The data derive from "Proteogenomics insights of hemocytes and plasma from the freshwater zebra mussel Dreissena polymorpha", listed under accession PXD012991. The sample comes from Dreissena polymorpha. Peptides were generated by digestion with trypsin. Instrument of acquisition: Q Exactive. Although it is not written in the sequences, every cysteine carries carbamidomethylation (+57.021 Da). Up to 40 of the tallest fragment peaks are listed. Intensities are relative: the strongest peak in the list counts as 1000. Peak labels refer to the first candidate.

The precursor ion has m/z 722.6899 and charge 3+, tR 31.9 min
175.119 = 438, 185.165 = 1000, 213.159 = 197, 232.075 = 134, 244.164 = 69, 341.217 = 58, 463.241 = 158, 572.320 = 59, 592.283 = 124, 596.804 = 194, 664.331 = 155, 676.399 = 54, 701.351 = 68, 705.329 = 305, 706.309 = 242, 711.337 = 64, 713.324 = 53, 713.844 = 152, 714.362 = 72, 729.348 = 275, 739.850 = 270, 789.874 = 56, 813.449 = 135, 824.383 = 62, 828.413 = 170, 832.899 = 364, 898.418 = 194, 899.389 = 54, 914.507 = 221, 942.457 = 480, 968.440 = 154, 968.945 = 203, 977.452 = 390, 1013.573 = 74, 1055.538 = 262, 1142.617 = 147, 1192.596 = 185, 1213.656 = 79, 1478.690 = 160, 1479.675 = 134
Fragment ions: 175.119 (y1 +R) | 463.241 (y3 +CK) | 592.283 (y4 +E) | 729.348 (y5 +H) | 828.413 (y6 +V) | 942.457 (y7 +N) | 1055.538 (y8 +I) | 1192.596 (y9 +H) | 596.804 (y9^2+) | 711.337 (y11^2+ +ND) | 1478.690 (y12 +G) | 739.850 (y12^2+) | 832.899 (y14^2+ +SV) | 898.418 (y15^2+ +M) | 977.452 (y17^2+ +GT) | 213.159 (b2 +VI) | 824.383 (y14-NH3^2+) | 968.440 (y17-H2O^2+) | 968.945 (y17-NH3^2+) | 185.165 (a2)
Likeliest peptide: VIGTMSVGNDHINVHECKR
Probability: 0.99
PTMs: only the fixed ones
Molecular formula: C89H148N30O29S2
Theoretical neutral mass: 2165.0470 Da
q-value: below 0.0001
Protein: Glyoxylate reductase/hydroxypyruvate reductase (DPMN_168423, A0A9D4F1R7)
Position in protein: 72-90
Species: Dreissena polymorpha
Observed mass: 2165.048 Da
Order not shown by the fragments: V1-I2, G3-T4, S6-V7, N9-D10, C17-K18